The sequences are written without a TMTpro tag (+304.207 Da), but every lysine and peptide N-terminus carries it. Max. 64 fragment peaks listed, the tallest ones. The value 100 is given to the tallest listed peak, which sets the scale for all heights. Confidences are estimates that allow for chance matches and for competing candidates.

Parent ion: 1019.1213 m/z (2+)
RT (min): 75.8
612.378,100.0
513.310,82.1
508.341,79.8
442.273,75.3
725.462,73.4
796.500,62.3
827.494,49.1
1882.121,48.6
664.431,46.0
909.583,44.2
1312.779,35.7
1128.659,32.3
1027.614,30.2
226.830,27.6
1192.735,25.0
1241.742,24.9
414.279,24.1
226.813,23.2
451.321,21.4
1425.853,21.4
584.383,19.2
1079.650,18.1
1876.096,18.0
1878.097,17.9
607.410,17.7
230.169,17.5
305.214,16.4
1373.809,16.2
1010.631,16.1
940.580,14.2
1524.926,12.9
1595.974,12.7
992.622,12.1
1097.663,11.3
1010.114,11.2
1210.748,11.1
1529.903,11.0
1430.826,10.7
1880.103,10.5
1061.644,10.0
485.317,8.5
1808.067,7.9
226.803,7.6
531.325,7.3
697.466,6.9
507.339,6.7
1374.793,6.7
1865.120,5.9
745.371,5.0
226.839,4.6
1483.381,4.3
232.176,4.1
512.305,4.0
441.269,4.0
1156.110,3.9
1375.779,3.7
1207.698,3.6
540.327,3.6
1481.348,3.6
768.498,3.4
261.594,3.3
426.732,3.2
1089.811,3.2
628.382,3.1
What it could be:
* HAVIALTSIYGVGK | 99%
Mods: only the fixed ones
Error: +0.1 ppm
Matched intensity: 79%
Stretches of unproven order: none
Peaks accounted for:
- 451.32: y1 +K
- 508.34: y2 +G
- 607.41: y3 +V
- 664.43: y4 +G
- 827.49: y5 +Y
- 940.58: y6 +I
- 1027.61: y7 +S
- 1128.66: y8 +T
- 1241.74: y9 +L
- 1312.78: y10 +A
- 1425.85: y11 +I
- 1524.93: y12 +V
- 1595.97: y13 +A
- 442.27: b1 +H
- 513.31: b2 +A
- 612.38: b3 +V
- 725.46: b4 +I
- 796.50: b5 +A
- 909.58: b6 +L
- 1010.63: b7 +T
- 1097.66: b8 +S
- 1210.75: b9 +I
- 1373.81: b10 +Y
- 1430.83: b11 +G
- 1529.90: b12 +V
- 992.62: b7-H2O
- 1079.65: b8-H2O
- 540.33: b8-H2O++
- 1192.74: b9-H2O
- 414.28: a1
- 485.32: a2
- 584.38: a3
- 697.47: a4
- 1010.11: precursor-H2O++
- 305.21: tag ion

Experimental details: Proteins were subjected to digestion with trypsin. Mass spectrometer: Orbitrap Fusion Lumos.